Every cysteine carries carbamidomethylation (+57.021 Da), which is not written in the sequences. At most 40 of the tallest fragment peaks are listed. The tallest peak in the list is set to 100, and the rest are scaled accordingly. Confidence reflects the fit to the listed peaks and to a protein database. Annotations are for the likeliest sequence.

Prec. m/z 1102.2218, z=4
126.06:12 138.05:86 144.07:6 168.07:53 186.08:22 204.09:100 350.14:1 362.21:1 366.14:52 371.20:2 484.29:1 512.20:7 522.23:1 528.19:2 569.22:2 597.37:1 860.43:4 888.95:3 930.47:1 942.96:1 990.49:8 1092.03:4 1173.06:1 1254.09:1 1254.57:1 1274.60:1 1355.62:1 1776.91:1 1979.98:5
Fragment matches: 371.20 [y3 +HSK]; 484.29 [y4 +I]; 597.37 [y5 +I]; 138.05 [HexNAc fragment]; 144.07 [HexNAc fragment]; 168.07 [HexNAc-2H2O]; 186.08 [HexNAc-H2O]; 204.09 [HexNAc]; 366.14 [HexHexNAc]; 512.20 [HexHexNAcFuc]; 528.19 [Hex2HexNAc]; 888.95 [Y0++]; 990.49 [Y1++]; 1092.03 [Y2++]; 1173.06 [Y3++]; 1254.09 [Y4++]; 1776.91 [Y0]; 1979.98 [Y1]
Putative peptide: FTCNQTTDVIIIHSK carrying about 2629 Da of N-glycan of unsettled composition
Est. probability: 0.90
Neutral mass: 4404.858 Da

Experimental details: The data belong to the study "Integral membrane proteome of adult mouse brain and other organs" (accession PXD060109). Sample organism: Mus musculus. Protease: trypsin.